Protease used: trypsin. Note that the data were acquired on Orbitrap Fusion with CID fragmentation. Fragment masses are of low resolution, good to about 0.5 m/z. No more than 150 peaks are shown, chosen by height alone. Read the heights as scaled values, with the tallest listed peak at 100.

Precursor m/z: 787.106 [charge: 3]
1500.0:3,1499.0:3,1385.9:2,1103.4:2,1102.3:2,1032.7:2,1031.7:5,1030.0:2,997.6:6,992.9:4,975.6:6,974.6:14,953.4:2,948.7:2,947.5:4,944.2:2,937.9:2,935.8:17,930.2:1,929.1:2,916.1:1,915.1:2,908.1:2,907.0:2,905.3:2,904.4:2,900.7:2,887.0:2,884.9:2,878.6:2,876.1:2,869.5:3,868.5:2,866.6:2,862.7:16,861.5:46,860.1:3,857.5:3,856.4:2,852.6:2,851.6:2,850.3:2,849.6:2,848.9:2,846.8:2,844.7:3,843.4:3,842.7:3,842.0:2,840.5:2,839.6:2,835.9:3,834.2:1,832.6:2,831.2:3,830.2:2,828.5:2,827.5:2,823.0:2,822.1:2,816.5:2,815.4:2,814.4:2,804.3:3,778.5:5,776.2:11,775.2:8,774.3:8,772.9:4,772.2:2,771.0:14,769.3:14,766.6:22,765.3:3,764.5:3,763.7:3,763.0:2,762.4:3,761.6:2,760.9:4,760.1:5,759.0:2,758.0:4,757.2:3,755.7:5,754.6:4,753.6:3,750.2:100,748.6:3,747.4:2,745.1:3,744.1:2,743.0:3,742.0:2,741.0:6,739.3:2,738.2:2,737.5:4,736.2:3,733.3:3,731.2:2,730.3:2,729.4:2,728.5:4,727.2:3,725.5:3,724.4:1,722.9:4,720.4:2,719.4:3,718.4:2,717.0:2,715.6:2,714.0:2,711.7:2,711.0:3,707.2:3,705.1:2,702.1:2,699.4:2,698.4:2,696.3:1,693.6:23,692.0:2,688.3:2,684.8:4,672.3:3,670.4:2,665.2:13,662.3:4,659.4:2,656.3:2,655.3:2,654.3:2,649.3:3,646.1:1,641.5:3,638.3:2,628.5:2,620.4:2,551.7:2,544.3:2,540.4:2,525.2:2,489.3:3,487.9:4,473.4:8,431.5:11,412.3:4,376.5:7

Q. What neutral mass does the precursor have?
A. Neutral mass: 2358.296 Da; formula: (m/z − 1.00728) × 3.

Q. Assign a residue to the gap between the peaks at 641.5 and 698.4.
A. gap=56.9; residue=glycine (G); residue mass=57.0

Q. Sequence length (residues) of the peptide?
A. The peptide is 17 residues long.

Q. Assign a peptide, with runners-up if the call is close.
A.
* [TMT6plex]-AAVK[Acetyl]GYLGPEQLPDC[Carbamidomethyl]LK[TMT6plex], 0.99

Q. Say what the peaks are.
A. y9^2 665.2; b4 641.5; b5 698.4; b8 1031.7; y4-NH3 747.4; b6^2 or y5^2 431.5; b11^2 or y10^2 693.6; y11^2 or b12^2 750.2; y5 or b6 861.5; b15^2 or y14-H2O^2 935.8; y6 or b7 974.6; b8 13C 1032.7

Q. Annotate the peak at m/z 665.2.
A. The peak at m/z 665.2 is y9^2: the last 9 residues (PEQLPDCLK), charge 2+.